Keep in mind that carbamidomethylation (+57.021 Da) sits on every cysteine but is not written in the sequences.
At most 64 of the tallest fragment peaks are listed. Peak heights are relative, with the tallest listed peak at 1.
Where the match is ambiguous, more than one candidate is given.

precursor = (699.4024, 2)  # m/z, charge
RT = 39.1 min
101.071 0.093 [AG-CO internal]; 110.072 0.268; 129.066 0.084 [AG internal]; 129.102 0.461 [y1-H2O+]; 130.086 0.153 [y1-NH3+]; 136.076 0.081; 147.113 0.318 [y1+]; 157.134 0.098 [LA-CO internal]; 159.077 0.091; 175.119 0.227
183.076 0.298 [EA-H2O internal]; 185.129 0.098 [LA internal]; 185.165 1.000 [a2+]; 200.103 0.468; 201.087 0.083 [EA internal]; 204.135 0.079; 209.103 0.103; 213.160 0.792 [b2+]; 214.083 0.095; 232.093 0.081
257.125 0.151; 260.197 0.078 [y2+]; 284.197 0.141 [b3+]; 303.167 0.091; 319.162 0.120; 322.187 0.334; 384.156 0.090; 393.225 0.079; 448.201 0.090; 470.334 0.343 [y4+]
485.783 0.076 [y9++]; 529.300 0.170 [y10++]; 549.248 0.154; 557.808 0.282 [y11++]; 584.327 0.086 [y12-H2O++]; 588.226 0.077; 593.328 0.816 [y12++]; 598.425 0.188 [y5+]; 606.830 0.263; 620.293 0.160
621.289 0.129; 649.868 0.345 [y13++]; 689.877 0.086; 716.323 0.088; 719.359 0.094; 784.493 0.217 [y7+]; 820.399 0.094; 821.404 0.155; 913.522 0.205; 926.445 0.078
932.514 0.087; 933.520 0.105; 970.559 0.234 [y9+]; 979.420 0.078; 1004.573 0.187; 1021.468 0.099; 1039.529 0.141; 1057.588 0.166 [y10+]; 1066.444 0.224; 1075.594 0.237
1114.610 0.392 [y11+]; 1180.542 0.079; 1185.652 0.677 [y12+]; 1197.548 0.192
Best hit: VLAGSGEADKPLLK
Assignment confidence: 99%
Mods: none | Chemical formula: C62H108N16O20 | Precursor error: -1.7 ppm | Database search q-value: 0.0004 | Neutral mass: 1396.790 Da | Stretches of unproven order: G6-E7, A8-D9, P11-L12

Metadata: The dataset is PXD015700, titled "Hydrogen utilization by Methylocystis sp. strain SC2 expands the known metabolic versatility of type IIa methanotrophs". Origin (species): Methylocystis hydrogenophila. Sample details: strain: SC2; material: cells. Peptides were produced with trypsin as the protease. Data were collected on Q Exactive.